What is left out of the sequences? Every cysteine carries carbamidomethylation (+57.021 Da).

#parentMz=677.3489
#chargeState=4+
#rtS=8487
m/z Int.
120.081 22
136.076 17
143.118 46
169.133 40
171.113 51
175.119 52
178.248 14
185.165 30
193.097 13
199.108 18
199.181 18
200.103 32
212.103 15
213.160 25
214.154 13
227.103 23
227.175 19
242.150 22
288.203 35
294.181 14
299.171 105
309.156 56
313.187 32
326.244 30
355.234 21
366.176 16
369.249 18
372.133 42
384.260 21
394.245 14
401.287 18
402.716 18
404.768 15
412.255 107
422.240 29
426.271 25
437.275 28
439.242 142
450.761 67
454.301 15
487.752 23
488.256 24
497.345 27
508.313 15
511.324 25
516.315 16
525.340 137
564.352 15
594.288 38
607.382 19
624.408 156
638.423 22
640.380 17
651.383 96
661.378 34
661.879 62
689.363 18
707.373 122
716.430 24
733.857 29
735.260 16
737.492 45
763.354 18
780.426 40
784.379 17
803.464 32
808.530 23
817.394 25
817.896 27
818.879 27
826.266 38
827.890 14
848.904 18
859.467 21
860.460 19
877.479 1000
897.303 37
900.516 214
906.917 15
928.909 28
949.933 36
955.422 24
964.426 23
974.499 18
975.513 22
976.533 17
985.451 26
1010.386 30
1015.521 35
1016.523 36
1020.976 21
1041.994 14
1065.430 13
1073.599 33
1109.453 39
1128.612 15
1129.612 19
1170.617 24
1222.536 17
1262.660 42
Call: VAQLIVIASDETPCNPVPESYLIR with a sodium ion in place of a proton (+21.982 Da) (unlocalised)
Conf.: strong
Protein match: Cartilage intermediate layer protein 1 (CILP, O75339)
Residues: 389-412
Taxon: Homo sapiens
Peak assignments: 175.119 y1 | 288.203 y2 | 401.287 y3 | 564.352 y4 | 651.383 y5 | 780.426 y6 | 877.479 y7 | 439.242 y7++ | 1073.599 y9 | 848.904 y14++ | 949.933 y16++ | 985.451 y17++ | 1041.994 y18++ | 171.113 b2 | 299.171 b3 | 412.255 b4 | 525.340 b5 | 624.408 b6 | 737.492 b7 | 808.530 b8 | 1262.660 b12 | 384.260 y3-NH3 | 859.467 y7-H2O | 860.460 y7-NH3 | 1170.617 y10-NH3 | 394.245 b4-H2O | 508.313 b5-NH3 | 607.382 b6-NH3 | 143.118 a2 | 497.345 a5 | 185.165 internal-IV-CO | 199.108 internal-TP | 199.181 internal-LI-CO | 200.103 internal-AQ | 212.103 internal-NP | 213.160 internal-IV | 214.154 internal-QL-CO | 227.103 internal-PE | 227.175 internal-LI | 242.150 internal-QL | 294.181 internal-PVP | 313.187 internal-AQL | 326.244 internal-LIV | 355.234 internal-QLI | 372.133 internal-PCN | 426.271 internal-AQLI | 454.301 internal-QLIV | 136.076 immonium Y

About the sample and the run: The sample is from Homo sapiens. Spatial proteomics of human lumbar intervertebral discs from a young and an aged cadaver, sampling 11 locations (outer and inner annulus fibrosus, nucleus pulposus and transition zone) across three disc levels to build a reference proteome and describe age-related changes. Sample conditions: material: intervertebral disc; extract: 4M guanidine hydrochloride extract, tryptic peptides; fraction: high pH reversed-phase fraction 2. The proteins were cleaved with trypsin. The mass spectrometer used was Orbitrap Fusion Lumos, with HCD as the fragmentation method.